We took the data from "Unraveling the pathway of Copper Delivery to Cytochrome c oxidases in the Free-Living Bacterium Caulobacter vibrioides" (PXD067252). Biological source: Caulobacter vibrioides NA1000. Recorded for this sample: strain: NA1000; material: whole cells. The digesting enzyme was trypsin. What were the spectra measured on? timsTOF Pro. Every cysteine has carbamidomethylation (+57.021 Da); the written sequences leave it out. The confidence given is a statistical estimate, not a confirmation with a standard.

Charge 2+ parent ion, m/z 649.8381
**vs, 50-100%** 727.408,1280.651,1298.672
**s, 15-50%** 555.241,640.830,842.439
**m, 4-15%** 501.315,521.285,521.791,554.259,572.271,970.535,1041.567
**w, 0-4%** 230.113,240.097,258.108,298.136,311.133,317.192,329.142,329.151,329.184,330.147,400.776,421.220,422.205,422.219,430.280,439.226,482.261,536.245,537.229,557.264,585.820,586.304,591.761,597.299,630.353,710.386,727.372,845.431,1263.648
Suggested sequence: QEAKDPEALAAR (confidence 0.99)
Mods: none
Chemical formula: C54H91N17O20
Precursor mass error: -0.8 ppm
Cleavages seen: 9 of 11
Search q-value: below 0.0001
Protein match: Propionyl-CoA carboxylase beta chain (CCNA_02054, A0A0H3CB02)
Position in protein: 442-453
Measured neutral mass: 1297.662 Da
Explained peaks: a2 230.113, b2-H2O 240.097, b2 258.108, b3-H2O 311.133, y3 317.192, b3 329.142, internal EAK 329.184, y4 430.280, b4-H2O 439.226, internal PEALA 482.261, y5 501.315, y10++ 521.285, y10++ M+1 521.791, b5-H2O 554.259, b5-NH3 555.241, b5 572.271, y11++ 585.820, y6 630.353, parent-H2O++ 640.830, y7-NH3 710.386, y7 727.408, y8 842.439, y9 970.535, y10 1041.567, parent 1298.672